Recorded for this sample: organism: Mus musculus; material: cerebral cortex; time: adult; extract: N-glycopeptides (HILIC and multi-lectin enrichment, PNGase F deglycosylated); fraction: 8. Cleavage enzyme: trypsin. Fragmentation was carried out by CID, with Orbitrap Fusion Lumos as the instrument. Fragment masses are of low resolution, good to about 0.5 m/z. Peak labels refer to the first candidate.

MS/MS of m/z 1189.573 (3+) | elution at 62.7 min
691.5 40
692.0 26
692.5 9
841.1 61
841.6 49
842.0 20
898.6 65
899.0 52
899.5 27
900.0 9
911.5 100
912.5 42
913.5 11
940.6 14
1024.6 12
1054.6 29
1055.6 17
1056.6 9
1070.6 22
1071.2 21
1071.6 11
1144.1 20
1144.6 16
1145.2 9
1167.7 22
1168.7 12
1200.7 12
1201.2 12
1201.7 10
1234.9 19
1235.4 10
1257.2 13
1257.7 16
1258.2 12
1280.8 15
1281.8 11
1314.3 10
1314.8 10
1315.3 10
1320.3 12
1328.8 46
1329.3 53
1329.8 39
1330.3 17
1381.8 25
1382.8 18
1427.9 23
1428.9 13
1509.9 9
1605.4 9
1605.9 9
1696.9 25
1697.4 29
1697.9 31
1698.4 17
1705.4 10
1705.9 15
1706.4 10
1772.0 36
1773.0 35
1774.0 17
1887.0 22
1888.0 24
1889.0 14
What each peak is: 940.6: y7; 1054.6: y8; 1167.7: y9; 1280.8: y10; 1427.9: y11; 1772.0: y14; 1887.0: y15; 1328.8: y20++; 911.5: b5; 1024.6: b6; 1381.8: b7; 691.5: b7++; 841.1: b10++; 898.6: b11++; 1144.1: b15++; 1200.7: b16++; 1257.2: b17++; 1314.3: b18++; 1696.9: b24++; 1070.6: b14++ or y24+++; 912.5: b5 iso1; 1055.6: y8 iso1; 1168.7: y9 iso1; 1281.8: y10 iso1; 1382.8: b7 iso1; 1428.9: y11 iso1; 1773.0: y14 iso1; 1888.0: y15 iso1
Proposed sequence: [+229.1629]-EYC[+57.0215]NDLK[+229.1629]PSDN[+0.9840]NTEFLLNFNEFIDR
Probability correct: 75%
Competing matches: [+229.1629]-EYC[+57.0215]NDLK[+229.1629]PSDNN[+0.9840]TEFLLNFNEFIDR [10%]
Too few site-determining ions to place the modification firmly.
Neutral mass: 3565.697 Da